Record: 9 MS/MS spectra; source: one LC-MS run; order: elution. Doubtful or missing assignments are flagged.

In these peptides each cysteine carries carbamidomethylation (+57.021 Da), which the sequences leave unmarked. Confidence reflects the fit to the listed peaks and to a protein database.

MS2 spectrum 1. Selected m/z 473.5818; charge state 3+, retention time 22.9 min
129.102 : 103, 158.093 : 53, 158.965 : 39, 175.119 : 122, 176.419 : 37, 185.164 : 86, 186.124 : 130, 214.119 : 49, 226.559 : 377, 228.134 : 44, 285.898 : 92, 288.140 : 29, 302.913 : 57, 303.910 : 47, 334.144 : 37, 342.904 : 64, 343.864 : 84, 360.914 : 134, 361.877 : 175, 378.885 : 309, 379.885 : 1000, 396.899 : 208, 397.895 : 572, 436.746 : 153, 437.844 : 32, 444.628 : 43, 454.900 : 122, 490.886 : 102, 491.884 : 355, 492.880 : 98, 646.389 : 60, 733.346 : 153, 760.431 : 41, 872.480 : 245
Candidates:
1. NVM[Oxidation]SVPETELKR, very likely
Share of listed intensity explained: 15% | Backbone bonds with an ion: 4 of 11 | From protein: Mitochondrial aspartate-glutamate transporter AGC1 (FOMPIDRAFT_1022455, S8FQH4) | Location: 38-49 | Precursor neutral mass: 1417.724 Da
Fragment ions:
175.119 y1
646.389 y5
872.480 y7
436.746 y7++
214.119 b2
158.093 y1-NH3
186.124 a2

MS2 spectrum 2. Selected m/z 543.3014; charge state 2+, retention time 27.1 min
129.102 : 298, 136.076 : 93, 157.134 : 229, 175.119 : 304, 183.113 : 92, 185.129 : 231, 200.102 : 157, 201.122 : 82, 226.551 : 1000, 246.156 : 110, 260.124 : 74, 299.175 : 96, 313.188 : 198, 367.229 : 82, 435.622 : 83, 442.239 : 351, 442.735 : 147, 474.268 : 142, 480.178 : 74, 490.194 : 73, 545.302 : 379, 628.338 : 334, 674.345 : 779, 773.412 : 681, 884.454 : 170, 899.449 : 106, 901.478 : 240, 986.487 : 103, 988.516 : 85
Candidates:
1. LAQVEAEVAR, near certain
Share of listed intensity explained: 61% | Backbone bonds with an ion: 7 of 9 | From protein: Autophagy-related protein 27 (FOMPIDRAFT_1116252, S8FZ69) | Location: 514-523 | Precursor neutral mass: 1084.588 Da
Fragment ions:
175.119 y1
246.156 y2
474.268 y4
545.302 y5
674.345 y6
773.412 y7
901.478 y8
185.129 b2
313.188 b3
884.454 y8-NH3
442.239 y8-H2O++
442.735 y8-NH3++
157.134 a2
200.102 internal AQ

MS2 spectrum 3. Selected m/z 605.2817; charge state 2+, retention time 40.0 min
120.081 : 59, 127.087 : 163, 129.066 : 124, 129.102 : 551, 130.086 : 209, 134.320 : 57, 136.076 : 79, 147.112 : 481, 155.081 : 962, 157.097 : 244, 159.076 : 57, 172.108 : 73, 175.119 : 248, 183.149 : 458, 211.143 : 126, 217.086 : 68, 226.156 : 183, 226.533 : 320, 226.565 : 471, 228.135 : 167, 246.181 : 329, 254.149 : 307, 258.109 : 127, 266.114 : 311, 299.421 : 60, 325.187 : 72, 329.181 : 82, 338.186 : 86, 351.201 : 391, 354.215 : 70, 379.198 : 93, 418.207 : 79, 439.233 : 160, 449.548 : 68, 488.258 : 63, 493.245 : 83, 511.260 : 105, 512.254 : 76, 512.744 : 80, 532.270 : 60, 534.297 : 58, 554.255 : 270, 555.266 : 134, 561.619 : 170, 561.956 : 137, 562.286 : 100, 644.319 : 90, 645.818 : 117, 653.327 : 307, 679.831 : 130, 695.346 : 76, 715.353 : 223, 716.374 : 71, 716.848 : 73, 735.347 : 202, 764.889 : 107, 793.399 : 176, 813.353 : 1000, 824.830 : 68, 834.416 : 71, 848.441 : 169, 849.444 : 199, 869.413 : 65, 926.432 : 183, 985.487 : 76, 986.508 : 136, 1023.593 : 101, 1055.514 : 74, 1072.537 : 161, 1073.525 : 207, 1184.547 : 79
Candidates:
1. EGPICVDTYR, near certain
Share of listed intensity explained: 22% | Backbone bonds with an ion: 8 of 9 | Precursor neutral mass: 1208.549 Da
Fragment ions:
175.119 y1
338.186 y2
439.233 y3
554.255 y4
653.327 y5
813.353 y6
926.432 y7
512.254 y8++
266.114 b3-H2O
379.198 b4-H2O
159.076 a2
136.076 Y immonium

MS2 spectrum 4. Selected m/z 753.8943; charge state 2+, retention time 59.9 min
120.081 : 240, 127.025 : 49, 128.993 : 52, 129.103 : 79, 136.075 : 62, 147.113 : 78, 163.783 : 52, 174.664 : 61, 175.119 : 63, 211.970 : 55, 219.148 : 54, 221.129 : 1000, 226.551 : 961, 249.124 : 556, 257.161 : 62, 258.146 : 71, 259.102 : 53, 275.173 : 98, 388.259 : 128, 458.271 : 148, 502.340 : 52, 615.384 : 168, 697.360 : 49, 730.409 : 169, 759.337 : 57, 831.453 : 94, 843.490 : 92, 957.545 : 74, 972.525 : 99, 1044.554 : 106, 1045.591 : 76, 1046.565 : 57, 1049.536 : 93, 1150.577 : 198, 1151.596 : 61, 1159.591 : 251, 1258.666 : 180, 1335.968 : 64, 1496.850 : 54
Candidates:
1. TFVDSNIDGGIIQK, near certain
Share of listed intensity explained: 57% | Backbone bonds with an ion: 10 of 13 | From protein: Phosphotransferase (FOMPIDRAFT_1023050, S8EAM8) | Location: 152-165 | Precursor neutral mass: 1505.774 Da
Fragment ions:
147.113 y1
275.173 y2
388.259 y3
615.384 y6
730.409 y7
843.490 y8
957.545 y9
1044.554 y10
1159.591 y11
1258.666 y12
249.124 b2
129.103 y1-H2O
257.161 y2-H2O
258.146 y2-NH3
221.129 a2
120.081 F immonium

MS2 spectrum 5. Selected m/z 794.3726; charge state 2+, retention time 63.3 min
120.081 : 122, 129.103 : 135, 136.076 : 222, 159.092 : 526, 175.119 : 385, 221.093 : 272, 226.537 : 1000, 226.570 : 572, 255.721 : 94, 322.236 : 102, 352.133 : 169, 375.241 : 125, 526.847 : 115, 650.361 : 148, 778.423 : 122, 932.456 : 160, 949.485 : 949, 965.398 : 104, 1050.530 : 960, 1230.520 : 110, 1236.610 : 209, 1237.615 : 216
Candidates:
1. YGMWTGNQQFTVR, near certain
Share of listed intensity explained: 67% | Backbone bonds with an ion: 8 of 12 | From protein: Rhamnogalacturonase A/B/Epimerase-like pectate lyase domain-containing protein (FOMPIDRAFT_68535, S8G7F5) | Location: 202-214 | Precursor neutral mass: 1586.731 Da
Fragment ions:
175.119 y1
375.241 y3
650.361 y5
778.423 y6
949.485 y8
1050.530 y9
1236.610 y10
221.093 b2
352.133 b3
932.456 y8-NH3
120.081 F immonium
136.076 Y immonium
159.092 W immonium
1237.615 y10 M+1

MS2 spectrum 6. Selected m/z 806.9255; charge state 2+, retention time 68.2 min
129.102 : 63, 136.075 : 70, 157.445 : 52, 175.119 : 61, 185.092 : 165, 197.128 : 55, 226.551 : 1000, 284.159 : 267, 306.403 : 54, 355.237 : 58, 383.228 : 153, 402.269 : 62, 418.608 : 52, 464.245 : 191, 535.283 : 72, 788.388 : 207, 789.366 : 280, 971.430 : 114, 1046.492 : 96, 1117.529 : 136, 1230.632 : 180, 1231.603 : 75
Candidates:
1. SPVVIADDADLDLAAK, very likely
Share of listed intensity explained: 32% | Backbone bonds with an ion: 6 of 15 | Precursor neutral mass: 1611.836 Da
Fragment ions:
402.269 y4
1046.492 y10
1117.529 y11
1230.632 y12
185.092 b2
284.159 b3
383.228 b4
129.102 y1-H2O

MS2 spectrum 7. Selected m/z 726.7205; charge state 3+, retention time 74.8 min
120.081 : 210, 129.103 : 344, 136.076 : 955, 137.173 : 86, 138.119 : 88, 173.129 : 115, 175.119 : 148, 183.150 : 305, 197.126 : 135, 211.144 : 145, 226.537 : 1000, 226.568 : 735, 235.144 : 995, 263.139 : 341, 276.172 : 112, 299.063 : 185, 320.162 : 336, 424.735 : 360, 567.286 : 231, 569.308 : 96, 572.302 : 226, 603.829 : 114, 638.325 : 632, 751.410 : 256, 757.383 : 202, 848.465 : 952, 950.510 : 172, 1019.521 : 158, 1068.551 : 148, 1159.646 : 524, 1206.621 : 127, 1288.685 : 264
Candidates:
1. VYGVDDLKEPLTPLASAYAR, very likely
Share of listed intensity explained: 60% | Backbone bonds with an ion: 9 of 19 | Precursor neutral mass: 2177.140 Da
Fragment ions:
175.119 y1
567.286 y5
638.325 y6
751.410 y7
848.465 y8
424.735 y8++
1159.646 y11
1288.685 y12
263.139 b2
320.162 b3
235.144 a2
183.150 internal PL-CO
211.144 internal PL
136.076 Y immonium

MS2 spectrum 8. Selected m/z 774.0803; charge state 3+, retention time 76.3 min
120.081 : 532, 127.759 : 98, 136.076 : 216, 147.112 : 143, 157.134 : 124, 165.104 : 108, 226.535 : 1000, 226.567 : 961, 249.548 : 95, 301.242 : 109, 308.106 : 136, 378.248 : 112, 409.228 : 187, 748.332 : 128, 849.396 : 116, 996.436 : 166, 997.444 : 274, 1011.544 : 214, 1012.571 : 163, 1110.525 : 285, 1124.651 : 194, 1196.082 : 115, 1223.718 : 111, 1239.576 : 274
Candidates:
1. IAQNVNADEAAVLGAALHGASLSK, toss-up
Precursor neutral mass: 2319.219 Da
Fragment ions:
147.112 y1
1011.544 y11
1124.651 y12
1223.718 y13
157.134 a2

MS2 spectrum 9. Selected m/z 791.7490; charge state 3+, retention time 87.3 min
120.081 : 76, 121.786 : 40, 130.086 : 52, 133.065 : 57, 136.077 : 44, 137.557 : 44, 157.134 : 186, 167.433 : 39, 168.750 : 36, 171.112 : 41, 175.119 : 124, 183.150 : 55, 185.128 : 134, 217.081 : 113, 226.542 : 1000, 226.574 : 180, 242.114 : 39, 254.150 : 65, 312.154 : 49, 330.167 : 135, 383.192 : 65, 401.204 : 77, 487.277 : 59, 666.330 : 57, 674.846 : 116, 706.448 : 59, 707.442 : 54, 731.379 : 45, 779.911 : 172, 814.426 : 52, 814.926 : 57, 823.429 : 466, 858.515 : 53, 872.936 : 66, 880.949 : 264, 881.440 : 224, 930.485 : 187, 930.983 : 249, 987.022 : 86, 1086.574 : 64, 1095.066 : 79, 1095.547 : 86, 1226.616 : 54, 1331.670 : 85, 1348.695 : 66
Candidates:
1. ALSELVDSPLPYDDVLSLRDR, near certain
Share of listed intensity explained: 58% | Backbone bonds with an ion: 11 of 20 | From protein: NADH-ubiquinone oxidoreductase 78 kDa subunit, mitochondrial (FOMPIDRAFT_161048, S8F480) | Location: 634-654 | Precursor neutral mass: 2372.225 Da
Fragment ions:
175.119 y1
858.515 y7
487.277 y8++
1348.695 y11
674.846 y11++
731.379 y12++
779.911 y13++
823.429 y14++
880.949 y15++
930.485 y16++
987.022 y17++
1095.066 y19++
185.128 b2
401.204 b4
1331.670 y11-NH3
666.330 y11-NH3++
814.426 y14-H2O++
814.926 y14-NH3++
254.150 b3-H2O
383.192 b4-H2O
157.134 a2
217.081 internal SE
312.154 internal LSE-H2O
330.167 internal LSE
136.077 Y immonium
930.983 y16++ M+1

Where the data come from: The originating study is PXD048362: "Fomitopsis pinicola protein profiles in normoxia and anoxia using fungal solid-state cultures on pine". In terms of species, the sample is from Fomitopsis pinicola. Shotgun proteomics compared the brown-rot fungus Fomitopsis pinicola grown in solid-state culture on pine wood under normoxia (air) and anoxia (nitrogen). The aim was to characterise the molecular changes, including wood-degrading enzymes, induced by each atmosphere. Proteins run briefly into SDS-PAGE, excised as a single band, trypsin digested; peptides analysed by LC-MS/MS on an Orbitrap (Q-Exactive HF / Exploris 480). The proteins had been digested by trypsin. The measurements were made on Orbitrap Exploris 480.